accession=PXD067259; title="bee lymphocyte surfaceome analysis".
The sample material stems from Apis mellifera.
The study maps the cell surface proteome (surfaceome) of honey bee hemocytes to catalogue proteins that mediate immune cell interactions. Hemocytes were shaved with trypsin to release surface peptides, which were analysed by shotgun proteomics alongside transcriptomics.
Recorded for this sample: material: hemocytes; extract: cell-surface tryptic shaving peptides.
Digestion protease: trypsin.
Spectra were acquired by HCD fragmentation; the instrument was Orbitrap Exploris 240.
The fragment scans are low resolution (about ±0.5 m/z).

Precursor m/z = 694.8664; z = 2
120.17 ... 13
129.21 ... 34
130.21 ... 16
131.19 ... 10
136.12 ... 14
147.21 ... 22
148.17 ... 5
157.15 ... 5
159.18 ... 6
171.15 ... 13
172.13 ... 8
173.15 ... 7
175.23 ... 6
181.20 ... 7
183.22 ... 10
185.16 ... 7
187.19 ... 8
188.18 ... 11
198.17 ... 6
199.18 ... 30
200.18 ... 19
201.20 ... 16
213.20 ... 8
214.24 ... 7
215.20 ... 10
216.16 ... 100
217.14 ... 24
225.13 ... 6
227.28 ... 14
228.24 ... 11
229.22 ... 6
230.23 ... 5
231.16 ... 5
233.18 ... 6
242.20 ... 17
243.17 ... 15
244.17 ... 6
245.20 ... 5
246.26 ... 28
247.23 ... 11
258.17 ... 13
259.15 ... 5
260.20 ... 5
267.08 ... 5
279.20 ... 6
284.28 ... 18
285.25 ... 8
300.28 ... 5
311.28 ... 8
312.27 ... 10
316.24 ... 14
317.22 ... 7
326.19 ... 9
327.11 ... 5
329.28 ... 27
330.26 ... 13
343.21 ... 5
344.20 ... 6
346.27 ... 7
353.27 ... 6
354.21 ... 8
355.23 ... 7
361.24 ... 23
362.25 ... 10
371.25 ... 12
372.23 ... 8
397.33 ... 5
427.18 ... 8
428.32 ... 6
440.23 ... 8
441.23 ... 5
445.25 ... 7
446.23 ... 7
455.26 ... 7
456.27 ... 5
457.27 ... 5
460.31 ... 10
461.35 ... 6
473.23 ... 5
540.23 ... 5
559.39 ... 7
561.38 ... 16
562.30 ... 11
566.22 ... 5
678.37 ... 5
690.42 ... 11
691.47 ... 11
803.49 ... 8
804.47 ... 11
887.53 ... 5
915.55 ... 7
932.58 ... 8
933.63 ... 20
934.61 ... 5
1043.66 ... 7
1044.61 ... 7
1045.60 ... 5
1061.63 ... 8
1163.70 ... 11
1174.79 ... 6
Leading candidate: TNLQELETVDVK (prob. 99%)
Mods: none
Calculated monoisotopic mass: 1387.7195 Da
Precursor mass error: -0.9 ppm
Protein's organism: Apis mellifera
Order taken from the database: T1-N2
Marked peaks: y(1)-18 at 129.21; y(1) at 147.21; a(2) at 188.18; b(2)-18 at 198.17; b(2)-17 at 199.18; b(2) at 216.16; y(2) at 246.26; b(3)-18 at 311.28; b(3)-17 at 312.27; b(3) at 329.28; y(3)-18 at 343.21; y(3)-17 at 344.20; y(3) at 361.24; b(4)-17 at 440.23; b(4) at 457.27; y(4) at 460.31; y(5) at 561.38; y(6) at 690.42; y(7) at 803.49; y(8)-17 at 915.55; y(8) at 932.58; y(9)-17 at 1043.66